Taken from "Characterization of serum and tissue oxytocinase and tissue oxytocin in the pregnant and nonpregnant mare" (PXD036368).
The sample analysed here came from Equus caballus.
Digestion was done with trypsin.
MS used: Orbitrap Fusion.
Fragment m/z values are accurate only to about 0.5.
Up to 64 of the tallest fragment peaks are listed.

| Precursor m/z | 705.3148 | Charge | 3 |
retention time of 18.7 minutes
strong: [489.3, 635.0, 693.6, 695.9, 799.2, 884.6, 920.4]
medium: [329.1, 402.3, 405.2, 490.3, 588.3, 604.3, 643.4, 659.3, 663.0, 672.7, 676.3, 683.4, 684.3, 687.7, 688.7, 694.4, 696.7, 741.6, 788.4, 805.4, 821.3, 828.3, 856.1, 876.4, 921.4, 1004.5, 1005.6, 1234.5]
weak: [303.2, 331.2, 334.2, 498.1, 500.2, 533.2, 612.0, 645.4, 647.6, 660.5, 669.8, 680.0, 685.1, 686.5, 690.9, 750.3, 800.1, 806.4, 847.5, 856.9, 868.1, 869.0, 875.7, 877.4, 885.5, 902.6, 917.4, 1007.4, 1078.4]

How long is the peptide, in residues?
18 amino acid residues.

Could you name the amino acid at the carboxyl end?
The residue is lysine (K).

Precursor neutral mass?
The neutral mass is 2112.923 Da, from (m/z − 1.00728) × 3.

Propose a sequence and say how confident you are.
EGC[+57.0215]GNDNVC[+57.0215]NSNLKLEYK
Match confidence: 99%
Runners-up: none found

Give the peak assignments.
799.2 [y13 2+]; 884.6 [y15 2+]; 635.0 [y10 2+]; 643.4 [y16 3+]; 856.1 [y14 2+]; 741.6 [y12 2+]; 604.3 [b11 2+]; 828.3 [b8-H2O]; 329.1 [b3-H2O]; 533.2 [y13 3+]; 500.2 [b5-H2O]

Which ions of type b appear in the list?
b11.

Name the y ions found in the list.
y10, y12, y13, y14, y15 and y16.

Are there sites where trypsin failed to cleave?
1; cleavage was missed after K14.